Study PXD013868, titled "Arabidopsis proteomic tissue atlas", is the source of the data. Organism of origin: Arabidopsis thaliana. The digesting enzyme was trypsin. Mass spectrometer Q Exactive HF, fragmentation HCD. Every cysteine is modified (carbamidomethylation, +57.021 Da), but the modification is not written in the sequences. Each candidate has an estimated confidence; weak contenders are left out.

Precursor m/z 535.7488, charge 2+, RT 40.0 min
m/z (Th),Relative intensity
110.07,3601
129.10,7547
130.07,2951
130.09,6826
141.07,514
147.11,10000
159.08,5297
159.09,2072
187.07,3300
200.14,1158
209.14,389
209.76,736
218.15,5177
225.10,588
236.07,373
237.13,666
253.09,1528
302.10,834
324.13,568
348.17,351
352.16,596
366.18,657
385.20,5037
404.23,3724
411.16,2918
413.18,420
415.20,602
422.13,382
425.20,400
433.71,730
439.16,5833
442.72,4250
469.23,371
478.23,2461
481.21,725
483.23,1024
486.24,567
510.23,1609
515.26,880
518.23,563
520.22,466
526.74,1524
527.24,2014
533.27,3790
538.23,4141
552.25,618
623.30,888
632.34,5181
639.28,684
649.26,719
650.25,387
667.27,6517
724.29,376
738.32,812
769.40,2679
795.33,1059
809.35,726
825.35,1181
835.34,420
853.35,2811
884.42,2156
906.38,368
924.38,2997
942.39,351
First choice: DADHVEWAK
Confidence: 0.99
Competing matches: none close
Mods: none | Elemental formula: C47H67N13O16 | Theoretical neutral mass: 1069.4829 Da | Precursor mass error: +0.2 ppm | Matched intensity: 90% | Cleavages seen: 8 of 8 | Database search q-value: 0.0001
Marked peaks:
110.07 immonium H
129.10 y1-H2O
130.09 y1-NH3
147.11 y1
159.08 a2
159.09 immonium W
187.07 b2
200.14 y2-H2O
209.14 internal HV-CO
218.15 y2
225.10 internal DH-CO
237.13 internal HV
253.09 internal DH
302.10 b3
324.13 internal ADH
348.17 internal HVE-H2O
352.16 internal DHV
366.18 internal HVE
385.20 y6++
404.23 y3
411.16 a4
415.20 internal VEW
433.71 y7-H2O++
439.16 b4
442.72 y7++
469.23 y8-H2O++
478.23 y8++
481.21 internal DHVE
486.24 internal VEWA
510.23 a5
515.26 y4-H2O
520.22 b5-H2O
526.74 precursor-H2O++
527.24 precursor-NH3++
533.27 y4
538.23 b5
632.34 y5
649.26 b6-H2O
667.27 b6
769.40 y6
825.35 a7
835.34 b7-H2O
853.35 b7
884.42 y7
906.38 b8-H2O
924.38 b8